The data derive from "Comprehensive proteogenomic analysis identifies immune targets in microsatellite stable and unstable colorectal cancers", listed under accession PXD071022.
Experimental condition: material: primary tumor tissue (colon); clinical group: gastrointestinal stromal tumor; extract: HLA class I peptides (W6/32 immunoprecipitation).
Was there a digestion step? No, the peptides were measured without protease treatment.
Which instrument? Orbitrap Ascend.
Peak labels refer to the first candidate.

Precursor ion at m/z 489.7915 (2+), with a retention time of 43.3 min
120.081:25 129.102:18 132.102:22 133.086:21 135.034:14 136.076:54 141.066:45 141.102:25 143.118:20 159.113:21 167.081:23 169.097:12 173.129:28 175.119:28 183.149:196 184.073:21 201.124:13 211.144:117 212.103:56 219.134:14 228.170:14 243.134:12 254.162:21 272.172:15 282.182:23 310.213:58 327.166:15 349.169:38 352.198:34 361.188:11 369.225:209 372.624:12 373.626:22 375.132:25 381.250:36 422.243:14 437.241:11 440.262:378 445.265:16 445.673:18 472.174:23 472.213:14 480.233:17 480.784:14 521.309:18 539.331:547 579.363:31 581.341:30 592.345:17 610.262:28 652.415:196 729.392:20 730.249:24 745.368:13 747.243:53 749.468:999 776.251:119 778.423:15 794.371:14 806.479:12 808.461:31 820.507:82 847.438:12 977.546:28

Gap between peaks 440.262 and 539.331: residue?
Gap: 99.069 | Match: valine (V) | Residue mass: 99.068

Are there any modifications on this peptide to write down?
Negative.

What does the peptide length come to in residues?
Peptide length = 10 residues.

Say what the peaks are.
y1: 175.119
y2: 272.172
y3: 369.225
y4: 440.262
y5: 539.331
y6: 652.415
y7: 749.468
y8: 820.507
b4: 327.166
y2-H2O: 254.162
y3-NH3: 352.198
b2-H2O: 141.066
b3-H2O: 212.103
b5-H2O: 422.243
b6-H2O: 521.309
b7-H2O: 592.345
parent-H2O++: 480.784
int. AP-CO: 141.102
int. AP: 169.097
int. PL-CO: 183.149
int. PL: 211.144
int. APL: 282.182
int. PLV: 310.213
int. APLV: 381.250

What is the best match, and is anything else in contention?
GTAPLVAPPR
P(correct): 99%
Other possibilities: n/a

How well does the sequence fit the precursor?
Computed m/z 489.7902, giving +2.7 ppm error.

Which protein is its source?
TBC1 domain family member 10B (TBC1D10B, Q4KMP7), residues 4 to 13.

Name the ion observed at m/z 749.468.
The signal at m/z 749.468 corresponds to y7, namely the last 7 residues (PLVAPPR), charge 1+.